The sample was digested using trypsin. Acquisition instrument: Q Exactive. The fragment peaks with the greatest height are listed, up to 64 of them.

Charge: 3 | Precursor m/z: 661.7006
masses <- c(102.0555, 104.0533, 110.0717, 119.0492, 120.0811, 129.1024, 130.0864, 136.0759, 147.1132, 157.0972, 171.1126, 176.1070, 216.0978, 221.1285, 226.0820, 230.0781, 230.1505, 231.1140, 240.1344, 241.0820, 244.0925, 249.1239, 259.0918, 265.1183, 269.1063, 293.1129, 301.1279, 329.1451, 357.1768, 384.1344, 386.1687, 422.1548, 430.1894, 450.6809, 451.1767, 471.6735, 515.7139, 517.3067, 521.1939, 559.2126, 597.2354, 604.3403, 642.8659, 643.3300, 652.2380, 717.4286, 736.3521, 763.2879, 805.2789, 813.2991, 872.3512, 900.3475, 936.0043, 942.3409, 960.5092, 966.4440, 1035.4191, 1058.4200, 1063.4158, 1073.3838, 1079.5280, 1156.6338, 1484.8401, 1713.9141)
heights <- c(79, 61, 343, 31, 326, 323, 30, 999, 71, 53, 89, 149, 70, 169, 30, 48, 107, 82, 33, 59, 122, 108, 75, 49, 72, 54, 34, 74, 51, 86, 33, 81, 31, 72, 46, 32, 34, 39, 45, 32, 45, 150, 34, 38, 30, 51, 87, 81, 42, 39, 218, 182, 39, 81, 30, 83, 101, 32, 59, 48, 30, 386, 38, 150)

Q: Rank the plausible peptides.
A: LGVNDVTKPVNELSGGQKK
Conf.: secure
Alternatives: none

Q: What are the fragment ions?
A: y_1 = 147.1132 | y_5 = 517.3067 | y_6 = 604.3403 | y_7 = 717.4286 | y_9 = 960.5092 | y_11 = 1156.6338 | y_12++ = 642.8659 | y_14 = 1484.8401 | y_16 = 1713.9141 | b_2 = 171.1126 | y_1-H2O = 129.1024 | y_1-NH3 = 130.0864 | imm. E = 102.0555

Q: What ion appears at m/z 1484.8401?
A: The signal at m/z 1484.8401 is annotated y_14: the last 14 residues (VTKPVNELSGGQKK), charge 1+.

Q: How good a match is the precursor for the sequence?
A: +0.2 ppm, based on a calculated m/z of 661.7005.